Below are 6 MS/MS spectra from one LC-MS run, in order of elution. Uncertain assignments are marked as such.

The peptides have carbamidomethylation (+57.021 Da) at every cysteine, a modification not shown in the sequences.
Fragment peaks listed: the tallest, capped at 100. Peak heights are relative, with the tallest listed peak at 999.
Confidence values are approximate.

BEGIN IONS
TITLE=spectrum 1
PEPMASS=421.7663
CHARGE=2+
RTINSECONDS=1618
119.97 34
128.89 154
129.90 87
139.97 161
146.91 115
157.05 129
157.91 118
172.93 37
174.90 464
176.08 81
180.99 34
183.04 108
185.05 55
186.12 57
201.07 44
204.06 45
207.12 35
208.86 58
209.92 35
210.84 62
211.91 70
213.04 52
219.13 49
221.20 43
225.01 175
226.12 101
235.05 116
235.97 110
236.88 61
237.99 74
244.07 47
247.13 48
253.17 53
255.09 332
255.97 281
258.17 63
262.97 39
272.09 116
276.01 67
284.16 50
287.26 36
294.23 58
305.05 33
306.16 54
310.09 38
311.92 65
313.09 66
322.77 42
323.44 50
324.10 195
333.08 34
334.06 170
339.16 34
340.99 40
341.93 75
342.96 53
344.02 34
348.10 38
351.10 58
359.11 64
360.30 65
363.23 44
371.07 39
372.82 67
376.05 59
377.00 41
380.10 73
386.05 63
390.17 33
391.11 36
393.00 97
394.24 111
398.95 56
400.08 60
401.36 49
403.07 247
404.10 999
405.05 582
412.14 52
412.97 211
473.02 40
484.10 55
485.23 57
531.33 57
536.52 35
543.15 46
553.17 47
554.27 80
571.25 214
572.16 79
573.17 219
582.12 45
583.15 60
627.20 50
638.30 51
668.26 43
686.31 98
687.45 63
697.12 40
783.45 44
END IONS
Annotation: 174.90 (y1), 255.09 (y2-17), 573.17 (y5), 571.25 (b5), 412.97 (precursor-18^2), 128.89 (a1), 157.05 (y1-18), 272.09 (y2), 686.31 (y6), 554.27 (b5-17), 572.16 (b5 13C), 359.11 (y3), 253.17 (b2-17), 371.07 (b3)
Assignment: RITLSPR
Match confidence: leaning

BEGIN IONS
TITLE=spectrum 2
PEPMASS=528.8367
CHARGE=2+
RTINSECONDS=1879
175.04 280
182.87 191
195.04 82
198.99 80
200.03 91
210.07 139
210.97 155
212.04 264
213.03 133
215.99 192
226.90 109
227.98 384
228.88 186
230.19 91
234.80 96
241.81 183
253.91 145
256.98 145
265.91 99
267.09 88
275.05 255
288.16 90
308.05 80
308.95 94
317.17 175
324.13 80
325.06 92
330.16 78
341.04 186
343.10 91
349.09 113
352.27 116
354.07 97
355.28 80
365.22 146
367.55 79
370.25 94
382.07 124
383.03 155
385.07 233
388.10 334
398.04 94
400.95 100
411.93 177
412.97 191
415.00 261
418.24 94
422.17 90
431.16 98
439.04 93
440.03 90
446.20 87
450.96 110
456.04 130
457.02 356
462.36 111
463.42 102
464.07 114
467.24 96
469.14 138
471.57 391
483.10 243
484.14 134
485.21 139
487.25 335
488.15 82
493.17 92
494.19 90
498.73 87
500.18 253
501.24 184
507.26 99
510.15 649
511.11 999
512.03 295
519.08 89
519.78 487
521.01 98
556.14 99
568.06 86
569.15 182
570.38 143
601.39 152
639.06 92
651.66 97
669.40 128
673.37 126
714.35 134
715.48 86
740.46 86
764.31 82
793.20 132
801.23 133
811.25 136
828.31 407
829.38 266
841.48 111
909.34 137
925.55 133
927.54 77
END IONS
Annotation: no assignments
Assignment: no reliable match

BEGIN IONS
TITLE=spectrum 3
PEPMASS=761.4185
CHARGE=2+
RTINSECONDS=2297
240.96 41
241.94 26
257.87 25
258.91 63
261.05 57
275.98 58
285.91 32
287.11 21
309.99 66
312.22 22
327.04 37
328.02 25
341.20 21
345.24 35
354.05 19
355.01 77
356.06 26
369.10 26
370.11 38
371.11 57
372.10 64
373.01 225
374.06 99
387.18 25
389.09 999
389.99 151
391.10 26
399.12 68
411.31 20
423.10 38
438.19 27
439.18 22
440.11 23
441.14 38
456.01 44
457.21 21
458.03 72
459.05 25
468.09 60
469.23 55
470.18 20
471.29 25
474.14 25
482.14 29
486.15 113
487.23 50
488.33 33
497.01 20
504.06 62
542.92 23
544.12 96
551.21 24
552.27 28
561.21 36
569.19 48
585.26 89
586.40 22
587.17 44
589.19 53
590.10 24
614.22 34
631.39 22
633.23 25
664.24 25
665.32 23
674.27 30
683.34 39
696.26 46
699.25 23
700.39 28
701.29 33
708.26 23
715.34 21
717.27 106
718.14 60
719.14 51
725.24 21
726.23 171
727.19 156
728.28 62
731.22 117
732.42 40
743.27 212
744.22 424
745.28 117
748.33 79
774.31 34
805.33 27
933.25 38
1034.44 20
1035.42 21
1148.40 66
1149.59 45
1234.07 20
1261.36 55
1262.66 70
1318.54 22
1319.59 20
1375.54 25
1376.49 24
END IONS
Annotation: no assignments
Assignment: unknown

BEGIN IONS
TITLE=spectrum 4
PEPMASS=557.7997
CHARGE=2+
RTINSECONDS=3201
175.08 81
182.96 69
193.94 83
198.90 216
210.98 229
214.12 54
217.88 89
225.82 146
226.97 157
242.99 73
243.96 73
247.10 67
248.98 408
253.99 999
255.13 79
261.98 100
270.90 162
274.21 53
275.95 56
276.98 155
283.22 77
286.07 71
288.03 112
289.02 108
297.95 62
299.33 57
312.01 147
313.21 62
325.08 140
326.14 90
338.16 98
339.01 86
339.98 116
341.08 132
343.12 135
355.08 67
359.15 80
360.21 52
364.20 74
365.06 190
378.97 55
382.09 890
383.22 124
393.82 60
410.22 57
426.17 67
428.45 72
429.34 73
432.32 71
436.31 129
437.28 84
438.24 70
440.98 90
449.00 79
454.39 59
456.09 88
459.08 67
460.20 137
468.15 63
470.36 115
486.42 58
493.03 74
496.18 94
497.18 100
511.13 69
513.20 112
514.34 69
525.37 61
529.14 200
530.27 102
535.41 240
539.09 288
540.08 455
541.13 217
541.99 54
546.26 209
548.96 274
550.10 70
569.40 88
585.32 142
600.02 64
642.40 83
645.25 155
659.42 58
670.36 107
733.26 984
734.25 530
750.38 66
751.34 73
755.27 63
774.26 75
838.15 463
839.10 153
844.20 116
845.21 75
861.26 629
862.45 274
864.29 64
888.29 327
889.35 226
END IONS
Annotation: no assignments
Assignment: no reliable match

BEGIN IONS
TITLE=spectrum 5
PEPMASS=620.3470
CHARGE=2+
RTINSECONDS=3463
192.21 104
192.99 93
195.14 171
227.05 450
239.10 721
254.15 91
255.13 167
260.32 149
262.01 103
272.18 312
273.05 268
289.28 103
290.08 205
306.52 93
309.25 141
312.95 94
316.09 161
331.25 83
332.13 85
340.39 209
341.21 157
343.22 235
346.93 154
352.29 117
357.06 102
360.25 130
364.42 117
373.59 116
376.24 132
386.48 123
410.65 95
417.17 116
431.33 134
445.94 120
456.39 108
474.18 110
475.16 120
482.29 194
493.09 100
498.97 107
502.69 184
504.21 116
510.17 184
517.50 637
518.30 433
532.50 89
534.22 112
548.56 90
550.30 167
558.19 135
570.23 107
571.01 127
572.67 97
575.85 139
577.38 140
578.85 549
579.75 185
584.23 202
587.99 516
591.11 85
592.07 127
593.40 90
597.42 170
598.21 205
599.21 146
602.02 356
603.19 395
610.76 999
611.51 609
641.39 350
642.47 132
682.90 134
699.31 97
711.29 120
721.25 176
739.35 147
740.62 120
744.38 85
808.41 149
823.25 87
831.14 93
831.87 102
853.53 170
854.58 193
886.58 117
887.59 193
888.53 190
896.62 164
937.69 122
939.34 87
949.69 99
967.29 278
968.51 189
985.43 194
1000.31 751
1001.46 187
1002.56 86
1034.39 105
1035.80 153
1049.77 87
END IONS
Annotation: 610.76 (precursor-18^2), 1000.31 (y9), 239.10 (b2), 641.39 (y6), 272.18 (y2), 343.22 (y3), 598.21 (b5), 887.59 (y8), 1001.46 (y9 13C), 642.47 (y6 13C), 740.62 (y7), 352.29 (b3), 456.39 (y4), 570.23 (y5), 254.15 (y2-18)
Assignment: HTIM(ox)VANLAPR isolated at M+1
Match confidence: leaning

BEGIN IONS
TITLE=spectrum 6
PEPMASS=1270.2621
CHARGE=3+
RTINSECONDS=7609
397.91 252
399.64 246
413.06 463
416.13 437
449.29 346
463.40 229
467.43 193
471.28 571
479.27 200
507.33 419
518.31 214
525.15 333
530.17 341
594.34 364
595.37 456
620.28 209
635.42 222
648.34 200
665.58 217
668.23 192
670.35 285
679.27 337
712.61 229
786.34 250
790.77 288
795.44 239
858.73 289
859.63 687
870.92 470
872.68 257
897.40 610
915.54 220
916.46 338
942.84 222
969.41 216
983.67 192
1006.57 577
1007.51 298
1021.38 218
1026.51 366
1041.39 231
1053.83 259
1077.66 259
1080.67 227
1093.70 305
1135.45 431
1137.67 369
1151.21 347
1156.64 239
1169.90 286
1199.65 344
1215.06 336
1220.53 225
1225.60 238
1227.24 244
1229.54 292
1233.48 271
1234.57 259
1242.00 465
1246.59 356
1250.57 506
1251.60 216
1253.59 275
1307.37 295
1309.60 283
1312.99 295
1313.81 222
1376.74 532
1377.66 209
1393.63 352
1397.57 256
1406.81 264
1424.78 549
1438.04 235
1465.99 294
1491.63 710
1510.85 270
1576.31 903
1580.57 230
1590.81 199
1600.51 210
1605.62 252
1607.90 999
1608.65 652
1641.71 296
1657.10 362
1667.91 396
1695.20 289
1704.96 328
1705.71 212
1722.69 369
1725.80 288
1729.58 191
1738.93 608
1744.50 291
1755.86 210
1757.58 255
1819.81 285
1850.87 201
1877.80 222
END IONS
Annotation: 859.63 (y7), 1250.57 (b11), 1137.67 (b10), 1393.63 (y24^2 or b12-17), 1215.06 (y10), 1695.20 (y30^2), 786.34 (y13^2), 1251.60 (b11 13C)
Assignment: M(ox)ICYGASSHNLCFLVPGEDAEQVVQKLHSNLFE
Match confidence: leaning

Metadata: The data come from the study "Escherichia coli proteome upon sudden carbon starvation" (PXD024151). Biological source: Escherichia coli. The sample: material: cells. Proteolytic enzyme: trypsin. The peptide ions were fragmented by CID; the mass spectrometer was LTQ Orbitrap Elite. The fragment scans are low resolution (about ±0.5 m/z).